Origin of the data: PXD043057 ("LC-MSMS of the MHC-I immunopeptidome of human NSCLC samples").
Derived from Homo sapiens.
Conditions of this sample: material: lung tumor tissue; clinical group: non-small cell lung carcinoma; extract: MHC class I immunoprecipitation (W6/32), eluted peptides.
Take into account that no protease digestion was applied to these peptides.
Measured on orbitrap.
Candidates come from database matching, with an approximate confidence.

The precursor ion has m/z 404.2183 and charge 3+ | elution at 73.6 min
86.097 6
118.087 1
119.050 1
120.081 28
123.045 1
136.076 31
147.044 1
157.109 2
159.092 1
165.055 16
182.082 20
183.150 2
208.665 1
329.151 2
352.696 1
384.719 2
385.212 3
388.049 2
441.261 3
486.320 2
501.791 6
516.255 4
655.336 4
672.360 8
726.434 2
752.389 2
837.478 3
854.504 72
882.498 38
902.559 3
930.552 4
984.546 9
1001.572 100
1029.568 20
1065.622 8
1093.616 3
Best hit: RLMDRPIFY [almost certain, 99%]
Mods: none | Formula: C56H87N15O13S | Monoisotopic mass: 1209.6328 Da | Mass error: +0.2 ppm | Explained intensity: 82% | Backbone bonds with an ion: 5 of 8 | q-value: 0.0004 | Source protein: N-acetylgalactosamine-6-sulfatase (GALNS, P34059) | Residues: 376-384
Peak labels:
ion	m/z
Imm-L/I	86.10
Imm-F	120.08
Imm-Y	136.08
y1	182.08
y2	329.15
b6++	385.21
b4	516.26
b5-NH3	655.34
b5	672.36
b6-NH3	752.39
a7	854.50
b7	882.50
a8	1001.57
b8	1029.57